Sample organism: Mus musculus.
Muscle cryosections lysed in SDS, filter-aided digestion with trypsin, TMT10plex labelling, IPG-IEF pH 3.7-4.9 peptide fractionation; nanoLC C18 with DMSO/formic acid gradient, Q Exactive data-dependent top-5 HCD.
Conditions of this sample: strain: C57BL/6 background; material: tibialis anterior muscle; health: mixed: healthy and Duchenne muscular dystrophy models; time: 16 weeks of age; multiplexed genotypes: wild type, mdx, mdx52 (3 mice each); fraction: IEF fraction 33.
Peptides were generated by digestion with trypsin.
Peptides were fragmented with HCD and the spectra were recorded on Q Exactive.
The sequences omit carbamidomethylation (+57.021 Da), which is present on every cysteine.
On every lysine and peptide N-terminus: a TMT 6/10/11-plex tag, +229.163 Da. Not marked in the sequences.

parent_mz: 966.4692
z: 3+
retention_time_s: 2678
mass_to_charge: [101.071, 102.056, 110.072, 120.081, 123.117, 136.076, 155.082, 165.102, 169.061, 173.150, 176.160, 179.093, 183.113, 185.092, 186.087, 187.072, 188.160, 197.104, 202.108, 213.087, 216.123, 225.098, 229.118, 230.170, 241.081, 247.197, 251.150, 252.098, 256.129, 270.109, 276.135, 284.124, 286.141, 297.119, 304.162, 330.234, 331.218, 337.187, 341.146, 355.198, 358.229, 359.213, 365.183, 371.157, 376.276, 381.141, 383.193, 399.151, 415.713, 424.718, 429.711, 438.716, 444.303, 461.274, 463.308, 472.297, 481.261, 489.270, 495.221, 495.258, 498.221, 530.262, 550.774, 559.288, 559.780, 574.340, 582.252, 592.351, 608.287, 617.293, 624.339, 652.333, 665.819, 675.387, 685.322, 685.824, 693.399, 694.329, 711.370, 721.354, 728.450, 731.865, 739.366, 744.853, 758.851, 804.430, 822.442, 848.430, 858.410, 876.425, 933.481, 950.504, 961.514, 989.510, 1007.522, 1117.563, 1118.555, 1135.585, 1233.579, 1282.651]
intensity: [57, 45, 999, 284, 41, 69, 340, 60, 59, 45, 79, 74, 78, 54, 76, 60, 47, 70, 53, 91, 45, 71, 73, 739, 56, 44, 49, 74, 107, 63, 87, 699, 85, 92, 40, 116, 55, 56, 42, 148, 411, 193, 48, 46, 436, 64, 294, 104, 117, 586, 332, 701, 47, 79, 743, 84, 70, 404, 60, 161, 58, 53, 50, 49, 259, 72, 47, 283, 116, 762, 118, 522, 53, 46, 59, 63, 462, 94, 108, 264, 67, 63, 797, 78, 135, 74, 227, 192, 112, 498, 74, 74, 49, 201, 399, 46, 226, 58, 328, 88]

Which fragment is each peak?
376.276 → y1
463.308 → y2
592.351 → y3
693.399 → y4
822.442 → y5
950.504 → y6
1007.522 → y7
1135.585 → y8
1282.651 → y9
358.229 → b1
489.270 → b2
652.333 → b3
739.366 → b4
876.425 → b5
438.716 → b5++
989.510 → b6
495.258 → b6++
1118.555 → b7
559.780 → b7++
1233.579 → b8
617.293 → b8++
665.819 → b9++
694.329 → b10++
758.851 → b11++
574.340 → y3-H2O
675.387 → y4-H2O
804.430 → y5-H2O
933.481 → y6-NH3
1117.563 → y8-H2O
559.288 → y8-H2O++
721.354 → b4-H2O
858.410 → b5-H2O
429.711 → b5-H2O++
550.774 → b7-H2O++
608.287 → b8-H2O++
685.322 → b10-H2O++
330.234 → a1
461.274 → a2
624.339 → a3
711.370 → a4
848.430 → a5
961.514 → a6
155.082 → internal PG
169.061 → internal GE-H2O
185.092 → internal DP-CO
186.087 → internal QG
187.072 → internal GE
197.104 → internal SH-CO
213.087 → internal DP
225.098 → internal SH
229.118 → internal EV
251.150 → internal HI
270.109 → internal DPG
276.135 → internal FQ
284.124 → internal PGE
286.141 → internal GEV
383.193 → internal PGEV
399.151 → internal EDPG
495.221 → internal HIED
530.262 → internal PGEVF
101.071 → imm Q
102.056 → imm E
110.072 → imm H
120.081 → imm F
136.076 → imm Y
230.170 → intact tag
685.824 → b10-H2O++ M+1

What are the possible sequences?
{"QMYSHIEDPGEVFQGQETESK": 0.90}

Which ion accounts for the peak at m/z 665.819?
mz=665.819; ion=b9++; description=the first 9 residues (QMYSHIEDP), charge 2+

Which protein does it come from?
Isoform 3 of Titin (Ttn, A2ASS6-3), residues 4570 to 4590.